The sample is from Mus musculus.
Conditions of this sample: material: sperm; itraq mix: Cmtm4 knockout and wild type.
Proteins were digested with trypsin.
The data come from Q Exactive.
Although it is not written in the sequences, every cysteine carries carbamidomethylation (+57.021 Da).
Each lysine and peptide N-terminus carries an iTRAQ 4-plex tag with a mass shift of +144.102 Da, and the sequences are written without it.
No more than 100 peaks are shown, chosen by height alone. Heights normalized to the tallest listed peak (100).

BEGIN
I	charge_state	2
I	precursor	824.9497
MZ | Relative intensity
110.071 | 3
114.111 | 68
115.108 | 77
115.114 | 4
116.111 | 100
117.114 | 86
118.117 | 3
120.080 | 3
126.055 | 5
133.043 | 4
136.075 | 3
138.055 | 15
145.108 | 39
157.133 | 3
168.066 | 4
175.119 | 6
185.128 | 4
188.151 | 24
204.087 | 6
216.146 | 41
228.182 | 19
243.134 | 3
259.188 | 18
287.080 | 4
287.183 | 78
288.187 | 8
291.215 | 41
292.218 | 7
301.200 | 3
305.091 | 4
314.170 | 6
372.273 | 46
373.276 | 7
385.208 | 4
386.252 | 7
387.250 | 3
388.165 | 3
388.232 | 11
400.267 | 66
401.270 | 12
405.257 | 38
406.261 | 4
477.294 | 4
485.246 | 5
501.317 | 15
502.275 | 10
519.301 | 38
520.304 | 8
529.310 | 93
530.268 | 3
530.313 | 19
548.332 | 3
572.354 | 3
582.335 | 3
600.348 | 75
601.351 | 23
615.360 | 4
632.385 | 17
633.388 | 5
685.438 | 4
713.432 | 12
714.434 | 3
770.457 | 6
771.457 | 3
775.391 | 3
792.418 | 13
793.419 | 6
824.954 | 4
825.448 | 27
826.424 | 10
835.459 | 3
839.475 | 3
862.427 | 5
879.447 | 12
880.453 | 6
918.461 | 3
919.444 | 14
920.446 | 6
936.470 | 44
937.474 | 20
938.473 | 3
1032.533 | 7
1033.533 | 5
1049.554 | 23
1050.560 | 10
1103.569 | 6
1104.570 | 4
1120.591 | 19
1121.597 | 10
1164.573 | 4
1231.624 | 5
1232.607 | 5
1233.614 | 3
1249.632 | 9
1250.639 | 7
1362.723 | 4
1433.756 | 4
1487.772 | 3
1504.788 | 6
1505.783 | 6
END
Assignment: AALEALGSCLNNK
Reliability: confident
Modifications: only the fixed ones | Chemical formula: C64[13C]6H121N19[15N]2O22S | Precursor error: -0.6 ppm | Matched intensity: 91% | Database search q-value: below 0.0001 | Protein match: Serine hydroxymethyltransferase, mitochondrial (Shmt2, Q9CZN7) | Observed mass: 1647.885 Da
Matched peaks:
114.111	reporter
115.108	reporter
115.114	reporter
116.111	reporter
117.114	reporter
118.117	reporter 13C
133.043	imm(C(cam))
145.108	whole tag
157.133	AL-CO internal
185.128	AL internal
188.151	a1
216.146	b1
243.134	LE internal
259.188	a2
287.080	GSC-H2O internal
287.183	b2
288.187	b2 13C
291.215	y1
292.218	y1 13C
305.091	GSC internal
314.170	ALE internal
372.273	a3
373.276	a3 13C
385.208	ALEA internal
387.250	y2-H2O
388.165	CLN internal
388.232	y2-NH3
400.267	b3
401.270	b3 13C
405.257	y2
406.261	y2 13C
501.317	a4
502.275	y3-NH3
519.301	y3
520.304	y3 13C
529.310	b4
530.313	b4 13C
572.354	a5
582.335	b5-H2O
600.348	b5
601.351	b5 13C
615.360	y4-NH3
632.385	y4
633.388	y4 13C
685.438	a6
713.432	b6
714.434	b6 13C
770.457	b7
771.457	b7 13C
775.391	y5-NH3
792.418	y5
793.419	y5 13C
824.954	precursor 2+
839.475	b8-H2O
862.427	y6-NH3
879.447	y6
880.453	y6 13C
918.461	y7-H2O
919.444	y7-NH3
920.446	y7-NH3 13C
936.470	y7
937.474	y7 13C
938.473	y7 13C2
1032.533	y8-NH3
1033.533	y8-NH3 13C
1049.554	y8
1050.560	y8 13C
1103.569	y9-NH3
1104.570	y9-NH3 13C
1120.591	y9
1121.597	y9 13C
1231.624	y10-H2O
1232.607	y10-NH3
1233.614	y10-NH3 13C
1249.632	y10
1250.639	y10 13C
1362.723	y11
1433.756	y12